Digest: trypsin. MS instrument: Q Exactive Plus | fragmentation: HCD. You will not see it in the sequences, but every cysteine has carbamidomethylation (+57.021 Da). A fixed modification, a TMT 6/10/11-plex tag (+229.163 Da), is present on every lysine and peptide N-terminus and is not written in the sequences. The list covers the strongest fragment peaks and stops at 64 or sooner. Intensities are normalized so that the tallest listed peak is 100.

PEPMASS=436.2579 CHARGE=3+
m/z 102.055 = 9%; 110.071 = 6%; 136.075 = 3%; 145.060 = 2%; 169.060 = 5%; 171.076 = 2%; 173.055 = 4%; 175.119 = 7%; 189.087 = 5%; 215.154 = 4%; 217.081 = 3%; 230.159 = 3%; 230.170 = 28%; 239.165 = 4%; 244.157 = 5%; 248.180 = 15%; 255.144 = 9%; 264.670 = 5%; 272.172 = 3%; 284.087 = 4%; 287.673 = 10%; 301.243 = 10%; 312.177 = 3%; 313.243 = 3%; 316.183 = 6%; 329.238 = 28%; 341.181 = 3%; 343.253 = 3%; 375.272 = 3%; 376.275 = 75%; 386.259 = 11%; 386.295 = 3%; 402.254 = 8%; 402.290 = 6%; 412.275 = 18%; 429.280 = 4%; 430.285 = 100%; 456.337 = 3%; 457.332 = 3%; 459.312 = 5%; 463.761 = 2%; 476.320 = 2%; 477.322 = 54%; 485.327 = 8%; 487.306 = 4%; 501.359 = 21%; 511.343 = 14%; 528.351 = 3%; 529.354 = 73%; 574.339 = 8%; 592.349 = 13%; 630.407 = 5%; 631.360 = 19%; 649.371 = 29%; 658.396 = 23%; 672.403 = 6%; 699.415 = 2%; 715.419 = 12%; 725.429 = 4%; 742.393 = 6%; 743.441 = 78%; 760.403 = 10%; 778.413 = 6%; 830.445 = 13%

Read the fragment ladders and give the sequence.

The precursor m/z of 436.2579 at charge 3+ translates to a neutral mass of 1305.752 Da.

Reading the y ions from the C-terminus, with water plus a proton (19.018) as the start:
y1 376.275: +357.257 = K(+229.16)
y2 477.322: +101.047 = T
y3 592.349: +115.027 = D
y4 649.371: +57.022 = G
y5 778.413: +129.042 = E
Last y ion to whole peptide (MH+): 528.35 = maybe L/I + W, after taking off the terminal +229.16; order not shown

The b series goes from the N-terminus, and its starting value is a proton (1.007):
b1 329.238: +328.231 = V with the terminal +229.16
b2 430.285: +101.047 = T
b3 529.354: +99.069 = V
b4 658.396: +129.042 = E
b5 715.419: +57.023 = G
b6 830.445: +115.026 = D
The gap from the last b ion to the whole peptide (MH+, less water) is 458.30, which corresponds to maybe K(+229.16) + T; order not shown

Result: VTVEGDTK, 1305.755 Da (calculated).

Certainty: confident
Peak assignments:
376.275 y1
477.322 y2
239.165 y2++
592.349 y3
649.371 y4
778.413 y5
329.238 b1
430.285 b2
529.354 b3
658.396 b4
715.419 b5
830.445 b6
459.312 y2-H2O
230.159 y2-H2O++
574.339 y3-H2O
287.673 y3-H2O++
631.360 y4-H2O
316.183 y4-H2O++
760.403 y5-H2O
412.275 b2-H2O
511.343 b3-H2O
301.243 a1
402.290 a2
501.359 a3
145.060 int(GD-CO)
173.055 int(GD)
189.087 int(DT-CO)
217.081 int(DT)
102.055 Imm-E
230.170 intact tag